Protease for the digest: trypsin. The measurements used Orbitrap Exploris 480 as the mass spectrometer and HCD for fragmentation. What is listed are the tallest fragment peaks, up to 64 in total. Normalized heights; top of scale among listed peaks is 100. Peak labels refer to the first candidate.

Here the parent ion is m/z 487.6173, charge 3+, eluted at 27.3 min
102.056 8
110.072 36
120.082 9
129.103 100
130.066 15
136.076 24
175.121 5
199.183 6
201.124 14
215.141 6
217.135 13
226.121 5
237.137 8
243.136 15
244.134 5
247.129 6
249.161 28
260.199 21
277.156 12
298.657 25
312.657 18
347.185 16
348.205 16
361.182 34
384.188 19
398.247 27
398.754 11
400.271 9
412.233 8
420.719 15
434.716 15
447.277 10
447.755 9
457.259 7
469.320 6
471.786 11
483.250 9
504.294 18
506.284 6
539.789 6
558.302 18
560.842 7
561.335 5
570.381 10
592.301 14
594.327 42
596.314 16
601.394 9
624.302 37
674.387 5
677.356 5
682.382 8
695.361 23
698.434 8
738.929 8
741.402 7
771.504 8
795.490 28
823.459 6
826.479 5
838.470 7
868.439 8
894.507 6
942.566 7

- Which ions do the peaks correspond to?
  175.12: y1 | 400.27: y3 | 570.38: y5 | 698.43: y6 | 795.49: y7 | 398.25: y7²⁺ | 942.57: y8 | 471.79: y8²⁺ | 674.39: y11²⁺ | 277.16: b2 | 249.16: a2 | 102.06: E immonium | 120.08: F immonium | 136.08: Y immonium

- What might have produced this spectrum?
  IYIEFPQAVPKR
Conf.: firm, 99%
Alternative assignments: -